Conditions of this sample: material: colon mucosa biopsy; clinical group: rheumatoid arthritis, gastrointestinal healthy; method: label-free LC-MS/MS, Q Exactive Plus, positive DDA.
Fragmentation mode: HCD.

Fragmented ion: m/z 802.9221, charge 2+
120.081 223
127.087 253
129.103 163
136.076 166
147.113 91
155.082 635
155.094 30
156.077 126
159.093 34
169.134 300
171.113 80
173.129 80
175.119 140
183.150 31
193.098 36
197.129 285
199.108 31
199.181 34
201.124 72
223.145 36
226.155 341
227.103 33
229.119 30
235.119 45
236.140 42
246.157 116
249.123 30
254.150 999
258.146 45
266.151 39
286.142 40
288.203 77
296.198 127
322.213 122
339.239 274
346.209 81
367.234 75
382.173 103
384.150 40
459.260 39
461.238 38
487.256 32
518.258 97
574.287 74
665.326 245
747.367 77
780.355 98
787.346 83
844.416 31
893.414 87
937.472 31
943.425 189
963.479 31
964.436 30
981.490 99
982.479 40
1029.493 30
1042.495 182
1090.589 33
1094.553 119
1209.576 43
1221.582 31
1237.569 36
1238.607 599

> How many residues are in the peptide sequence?
Residue count: 15.

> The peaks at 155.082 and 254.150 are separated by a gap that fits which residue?
The step is 99.068; valine (V) has residue mass 99.068 and matches it.

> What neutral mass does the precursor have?
The expression (m/z − 1.00728) × 2 evaluates to 1603.830 Da.

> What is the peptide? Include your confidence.
GPVIPVVYDFGDAQK - very strong, 99%

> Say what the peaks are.
- b3+, 254.15
- b2+, 155.08
- y11+, 1238.61
- a3+, 226.16
- internal PV-CO, 169.13
- internal PV, 197.13
- a4+, 339.24
- a2+, 127.09
- y6+, 665.33
- F immonium, 120.08
- y8+, 943.43
- y9+, 1042.50
- Y immonium, 136.08
- y1-H2O+, 129.10
- internal PVV, 296.20
- y7+, 780.36
- y5+, 518.26
- y1+, 147.11
- y3+, 346.21
- b4+, 367.23
- internal PVVYD, 574.29
- y2-NH3+, 258.15
- b3-H2O+, 236.14
- internal PVVY, 459.26
- y4+, 461.24
- y11-NH3+, 1221.58